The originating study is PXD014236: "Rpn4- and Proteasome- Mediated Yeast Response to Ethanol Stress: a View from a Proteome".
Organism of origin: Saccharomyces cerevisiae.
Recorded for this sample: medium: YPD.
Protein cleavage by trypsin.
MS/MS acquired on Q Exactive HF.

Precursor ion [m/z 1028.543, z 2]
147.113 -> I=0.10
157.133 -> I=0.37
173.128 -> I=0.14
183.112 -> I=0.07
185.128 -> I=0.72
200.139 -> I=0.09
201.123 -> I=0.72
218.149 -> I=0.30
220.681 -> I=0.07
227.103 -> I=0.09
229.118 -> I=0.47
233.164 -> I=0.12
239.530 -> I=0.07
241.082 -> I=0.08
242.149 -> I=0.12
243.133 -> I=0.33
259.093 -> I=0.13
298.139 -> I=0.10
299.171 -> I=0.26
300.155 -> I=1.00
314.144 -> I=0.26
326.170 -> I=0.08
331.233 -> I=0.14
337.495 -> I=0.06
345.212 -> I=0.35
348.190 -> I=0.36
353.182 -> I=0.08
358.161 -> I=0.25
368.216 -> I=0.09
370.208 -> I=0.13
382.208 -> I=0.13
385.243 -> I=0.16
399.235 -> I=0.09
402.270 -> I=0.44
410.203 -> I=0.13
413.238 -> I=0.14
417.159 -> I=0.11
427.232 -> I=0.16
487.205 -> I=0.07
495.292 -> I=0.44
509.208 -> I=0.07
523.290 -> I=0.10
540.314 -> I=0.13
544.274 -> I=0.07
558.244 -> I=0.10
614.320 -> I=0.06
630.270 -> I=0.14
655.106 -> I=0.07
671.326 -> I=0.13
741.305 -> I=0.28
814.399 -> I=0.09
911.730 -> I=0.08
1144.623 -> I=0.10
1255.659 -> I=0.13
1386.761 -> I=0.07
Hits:
- ALDLEELQDTDLNAIALAK [high, 99%]
Chemical formula: C89H150N22O33 | Explained intensity: 60% | Cleavages seen: 9 of 18 | Source protein: Inosine triphosphate pyrophosphatase (HAM1, P47119) | Position in protein: 40-58 | Taxon: Saccharomyces cerevisiae | Observed mass: 2055.071 Da | Residues whose order the peaks leave open: A1-L2, L7-Q8, D9-I15
Annotated peaks:
147.113 -> I=0.10 <y1>
157.133 -> I=0.37 <a2>
173.128 -> I=0.14 <?>
183.112 -> I=0.07 <?>
185.128 -> I=0.72 <b2>
200.139 -> I=0.09 <y2-H2O>
201.123 -> I=0.72 <y2-NH3>
218.149 -> I=0.30 <y2>
220.681 -> I=0.07 <?>
227.103 -> I=0.09 <?>
229.118 -> I=0.47 <int LD>
233.164 -> I=0.12 <?>
239.530 -> I=0.07 <?>
241.082 -> I=0.08 <int EE-H2O>
242.149 -> I=0.12 <int LQ>
243.133 -> I=0.33 <int LE>
259.093 -> I=0.13 <int EE>
298.139 -> I=0.10 <?>
299.171 -> I=0.26 <int LNA>
300.155 -> I=1.00 <b3>
314.144 -> I=0.26 <?>
326.170 -> I=0.08 <?>
331.233 -> I=0.14 <y3>
337.495 -> I=0.06 <?>
345.212 -> I=0.35 <?>
348.190 -> I=0.36 <?>
353.182 -> I=0.08 <?>
358.161 -> I=0.25 <int DLE>
368.216 -> I=0.09 <?>
370.208 -> I=0.13 <int NAIA>
382.208 -> I=0.13 <?>
385.243 -> I=0.16 <y4-NH3>
399.235 -> I=0.09 <?>
402.270 -> I=0.44 <y4>
410.203 -> I=0.13 <?>
413.238 -> I=0.14 <b4>
417.159 -> I=0.11 <?>
427.232 -> I=0.16 <?>
487.205 -> I=0.07 <int DLEE>
495.292 -> I=0.44 <?>
509.208 -> I=0.07 <?>
523.290 -> I=0.10 <?>
540.314 -> I=0.13 <?>
544.274 -> I=0.07 <?>
558.244 -> I=0.10 <?>
614.320 -> I=0.06 <?>
630.270 -> I=0.14 <?>
655.106 -> I=0.07 <?>
671.326 -> I=0.13 <b6>
741.305 -> I=0.28 <?>
814.399 -> I=0.09 <?>
911.730 -> I=0.08 <?>
1144.623 -> I=0.10 <y11>
1255.659 -> I=0.13 <y12-NH3>
1386.761 -> I=0.07 <?>